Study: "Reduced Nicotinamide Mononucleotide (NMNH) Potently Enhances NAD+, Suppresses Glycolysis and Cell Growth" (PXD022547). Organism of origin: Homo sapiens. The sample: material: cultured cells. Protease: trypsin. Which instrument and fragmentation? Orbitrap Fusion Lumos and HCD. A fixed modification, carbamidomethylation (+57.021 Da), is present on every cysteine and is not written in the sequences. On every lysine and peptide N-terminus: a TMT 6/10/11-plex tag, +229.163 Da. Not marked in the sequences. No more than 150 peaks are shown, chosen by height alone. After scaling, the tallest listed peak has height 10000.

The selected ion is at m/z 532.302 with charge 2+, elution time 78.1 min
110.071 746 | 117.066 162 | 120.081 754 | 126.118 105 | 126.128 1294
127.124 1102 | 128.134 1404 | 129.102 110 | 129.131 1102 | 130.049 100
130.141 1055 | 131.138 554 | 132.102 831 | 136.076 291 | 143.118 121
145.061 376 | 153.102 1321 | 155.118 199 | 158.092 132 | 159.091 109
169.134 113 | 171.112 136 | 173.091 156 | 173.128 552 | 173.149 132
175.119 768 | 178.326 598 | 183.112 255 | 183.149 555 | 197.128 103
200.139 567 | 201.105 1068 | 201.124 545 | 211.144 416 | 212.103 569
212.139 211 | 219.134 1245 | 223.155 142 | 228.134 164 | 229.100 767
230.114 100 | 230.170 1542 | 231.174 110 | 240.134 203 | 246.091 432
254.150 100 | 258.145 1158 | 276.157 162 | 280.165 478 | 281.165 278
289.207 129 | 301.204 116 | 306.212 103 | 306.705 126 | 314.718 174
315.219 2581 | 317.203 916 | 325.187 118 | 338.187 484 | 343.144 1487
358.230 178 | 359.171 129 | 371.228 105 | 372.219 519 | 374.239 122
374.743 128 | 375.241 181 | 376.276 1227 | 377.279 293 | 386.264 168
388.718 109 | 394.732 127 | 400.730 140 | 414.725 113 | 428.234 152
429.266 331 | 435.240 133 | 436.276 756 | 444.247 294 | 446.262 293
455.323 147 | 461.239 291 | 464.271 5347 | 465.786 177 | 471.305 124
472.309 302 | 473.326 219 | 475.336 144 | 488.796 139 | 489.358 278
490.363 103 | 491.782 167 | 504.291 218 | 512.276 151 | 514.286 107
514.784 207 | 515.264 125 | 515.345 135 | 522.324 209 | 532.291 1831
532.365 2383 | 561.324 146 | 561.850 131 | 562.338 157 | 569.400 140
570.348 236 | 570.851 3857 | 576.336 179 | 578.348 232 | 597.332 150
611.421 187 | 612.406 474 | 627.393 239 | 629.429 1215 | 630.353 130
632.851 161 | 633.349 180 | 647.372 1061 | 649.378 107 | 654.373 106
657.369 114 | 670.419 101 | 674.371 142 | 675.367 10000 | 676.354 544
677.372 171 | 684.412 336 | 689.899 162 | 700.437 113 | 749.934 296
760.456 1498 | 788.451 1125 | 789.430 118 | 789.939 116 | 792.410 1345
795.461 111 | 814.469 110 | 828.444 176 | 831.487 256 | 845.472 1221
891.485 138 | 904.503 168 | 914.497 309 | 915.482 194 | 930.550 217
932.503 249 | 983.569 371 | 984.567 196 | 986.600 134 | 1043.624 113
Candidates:
#1 SFPNIGSL, 0.99
Formula: C46[13C]4H79N10[15N]O14
Calculated mass: 1062.5913 Da
Share of listed intensity explained: 49%
Backbone bonds with an ion: 7 of 7
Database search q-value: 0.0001
Protein's organism: Homo sapiens
Precursor neutral mass: 1062.589 Da
Stretches of unproven order: none
Interpreted peaks: 675.367 is b4, 464.271 is b2, 230.170 is intact tag, 760.456 is a5, 128.134 is reporter ion, 126.128 is reporter ion, 219.134 is y2, 845.472 is b6, 258.145 is y3-H2O, 788.451 is b5, 127.124 is reporter ion, 129.131 is reporter ion, 647.372 is a4, 130.141 is reporter ion, 317.203 is b1, 132.102 is y1, 436.276 is a2, 120.081 is imm F, 212.103 is internal-PN, 200.139 is internal-NI-CO, 131.138 is reporter ion, 201.124 is y2-H2O, 145.061 is internal-GS, 914.497 is b7-H2O, 446.262 is b2-H2O, 932.503 is b7, 915.482 is b7-NH3, 828.444 is b6-NH3, 228.134 is internal-NI, 276.157 is y3, 117.066 is internal-GS-CO, 561.324 is b3, 171.112 is internal-IG, 359.171 is internal-FPN, 289.207 is a1, 143.118 is internal-IG-CO, 325.187 is internal-PNI, 231.174 is intact tag iso1, 371.228 is y4-H2O, 126.118 is reporter ion